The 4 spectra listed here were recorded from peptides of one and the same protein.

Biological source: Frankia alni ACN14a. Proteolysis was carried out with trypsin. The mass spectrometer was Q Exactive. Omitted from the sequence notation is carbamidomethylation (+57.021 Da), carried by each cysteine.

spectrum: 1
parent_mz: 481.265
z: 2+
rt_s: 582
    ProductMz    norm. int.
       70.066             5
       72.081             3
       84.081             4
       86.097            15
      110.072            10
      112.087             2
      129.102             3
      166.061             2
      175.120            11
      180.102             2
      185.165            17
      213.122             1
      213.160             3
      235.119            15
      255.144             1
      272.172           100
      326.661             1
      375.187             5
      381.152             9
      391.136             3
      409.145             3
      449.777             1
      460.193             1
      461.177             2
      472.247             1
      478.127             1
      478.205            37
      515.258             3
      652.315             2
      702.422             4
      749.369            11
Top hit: IVPHQDPR, almost certain, 99%
Labelled peaks: immonium P at 70.066; immonium V at 72.081; immonium L/I at 86.097; immonium H at 110.072; immonium R-NH3 at 112.087; y1 at 175.120; a2 at 185.165; b2 at 213.160; int. PH at 235.119; y2-NH3 at 255.144; y2 at 272.172; y5²⁺ at 326.661; y6²⁺ at 375.187; int. HQD at 381.152; int. PHQD at 478.205; y4 at 515.258; y5 at 652.315; y6 at 749.369

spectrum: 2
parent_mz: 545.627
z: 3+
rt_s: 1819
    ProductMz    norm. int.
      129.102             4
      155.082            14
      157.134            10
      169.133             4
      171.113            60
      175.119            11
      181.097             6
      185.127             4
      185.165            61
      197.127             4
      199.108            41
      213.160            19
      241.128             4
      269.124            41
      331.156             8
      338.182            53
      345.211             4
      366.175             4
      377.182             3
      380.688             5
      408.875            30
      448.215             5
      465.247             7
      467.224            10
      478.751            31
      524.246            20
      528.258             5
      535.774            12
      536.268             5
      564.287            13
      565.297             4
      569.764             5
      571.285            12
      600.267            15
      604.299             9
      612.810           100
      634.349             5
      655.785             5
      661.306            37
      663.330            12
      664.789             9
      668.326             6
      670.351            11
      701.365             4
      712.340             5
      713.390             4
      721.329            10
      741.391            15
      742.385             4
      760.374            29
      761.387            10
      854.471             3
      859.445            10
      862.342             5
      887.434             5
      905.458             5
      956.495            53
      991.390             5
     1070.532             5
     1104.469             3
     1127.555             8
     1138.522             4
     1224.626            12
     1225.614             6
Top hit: IVPTPGNPVVHGEYR, almost certain, 99%
Labelled peaks: int. PG at 155.082; int. VP-CO at 169.133; int. PT-CO at 171.113; y1 at 175.119; int. PT-H2O at 181.097; a2 at 185.165; int. VP at 197.127; int. PT at 199.108; b2 at 213.160; int. PGN at 269.124; y5²⁺ at 331.156; y2 at 338.182; int. PGNP at 366.175; y6²⁺ at 380.688; int. PGNPV at 465.247; y3 at 467.224; y8²⁺ at 478.751; y4 at 524.246; y9²⁺ at 535.774; y10²⁺ at 564.287; y11-NH3²⁺ at 604.299; y11²⁺ at 612.810; y5 at 661.306; y12²⁺ at 663.330; y6 at 760.374; y14²⁺ at 761.387; y7 at 859.445; y8 at 956.495; y9 at 1070.532; y10 at 1127.555

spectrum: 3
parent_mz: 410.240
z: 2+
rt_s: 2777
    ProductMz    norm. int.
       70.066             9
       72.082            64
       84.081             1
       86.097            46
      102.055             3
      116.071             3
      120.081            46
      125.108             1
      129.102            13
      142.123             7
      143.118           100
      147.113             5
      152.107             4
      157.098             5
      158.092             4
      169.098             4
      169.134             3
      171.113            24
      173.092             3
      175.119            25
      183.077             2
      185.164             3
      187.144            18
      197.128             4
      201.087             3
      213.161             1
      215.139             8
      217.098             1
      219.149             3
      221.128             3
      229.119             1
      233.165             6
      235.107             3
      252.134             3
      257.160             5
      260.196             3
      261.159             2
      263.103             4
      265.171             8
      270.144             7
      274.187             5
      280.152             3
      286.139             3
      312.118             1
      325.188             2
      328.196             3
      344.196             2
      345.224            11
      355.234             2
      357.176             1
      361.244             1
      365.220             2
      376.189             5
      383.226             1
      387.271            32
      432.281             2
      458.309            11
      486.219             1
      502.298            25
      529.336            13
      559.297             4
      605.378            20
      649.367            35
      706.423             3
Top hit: AVFDLVR, almost certain, 99%
Labelled peaks: immonium V at 72.082; immonium L/I at 86.097; immonium F at 120.081; a2 at 143.118; y1-NH3 at 158.092; b2 at 171.113; y1 at 175.119; int. LV-CO at 185.164; int. LV at 213.161; int. DL at 229.119; int. FD-CO at 235.107; y2-NH3 at 257.160; int. FD at 263.103; y2 at 274.187; y5²⁺ at 325.188; int. FDL at 376.189; y3 at 387.271; y4 at 502.298; y5 at 649.367

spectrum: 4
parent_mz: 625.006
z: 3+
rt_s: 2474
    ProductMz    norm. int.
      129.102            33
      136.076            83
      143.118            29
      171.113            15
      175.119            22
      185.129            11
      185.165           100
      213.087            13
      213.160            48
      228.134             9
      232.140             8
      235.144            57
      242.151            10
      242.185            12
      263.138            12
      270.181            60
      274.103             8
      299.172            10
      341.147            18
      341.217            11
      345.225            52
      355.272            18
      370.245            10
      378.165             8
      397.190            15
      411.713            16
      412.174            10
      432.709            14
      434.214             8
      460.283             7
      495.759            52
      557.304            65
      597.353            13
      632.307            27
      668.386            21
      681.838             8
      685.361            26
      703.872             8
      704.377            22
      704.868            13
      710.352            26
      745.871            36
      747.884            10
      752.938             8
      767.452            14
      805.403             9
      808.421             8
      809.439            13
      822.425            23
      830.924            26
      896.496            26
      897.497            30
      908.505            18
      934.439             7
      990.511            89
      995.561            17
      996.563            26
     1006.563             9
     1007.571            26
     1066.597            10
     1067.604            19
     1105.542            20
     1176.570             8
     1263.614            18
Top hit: LVGIAGVSADPAHQPDIGR, highly likely, 90%
Labelled peaks: int. GI-CO at 143.118; int. GI at 171.113; y1 at 175.119; int. IA at 185.129; a2 at 185.165; int. DP at 213.087; b2 at 213.160; int. AGV at 228.134; y2 at 232.140; int. GIA at 242.151; a3 at 242.185; b3 at 270.181; int. SAD at 274.103; int. GIAG at 299.172; int. QPD at 341.147; int. VGIA at 341.217; y3 at 345.225; y7²⁺ at 411.713; int. PAHQ at 434.214; y9²⁺ at 495.759; y5 at 557.304; y12²⁺ at 632.307; y13²⁺ at 681.838; y6 at 685.361; y14²⁺ at 710.352; y15²⁺ at 745.871; y7-NH3 at 805.403; y7 at 822.425; y17²⁺ at 830.924; y9 at 990.511; y10 at 1105.542; y11 at 1176.570; y12 at 1263.614
Another precursor seems to contribute: VYDSPDQAVEVAHTALR (3+), giving b2 at 263.138; b3 at 378.165; y6 at 668.386; y7 at 767.452; y8 at 896.496; y9 at 995.561; y10 at 1066.597

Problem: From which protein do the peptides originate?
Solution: Cytosolic nonspecific dipeptidase (Glutamate carboxypeptidase-like protein 1) (FRAAL3240, Q0RKS1).

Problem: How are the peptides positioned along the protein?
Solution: LVGIAGVSADPAHQPDIGR (26-44), IVPTPGNPVVHGEYR (62-76), IVPHQDPR (330-337), AVFDLVR (338-344).

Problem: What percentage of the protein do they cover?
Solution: The coverage comes to 49 of 458 residues, or 11%.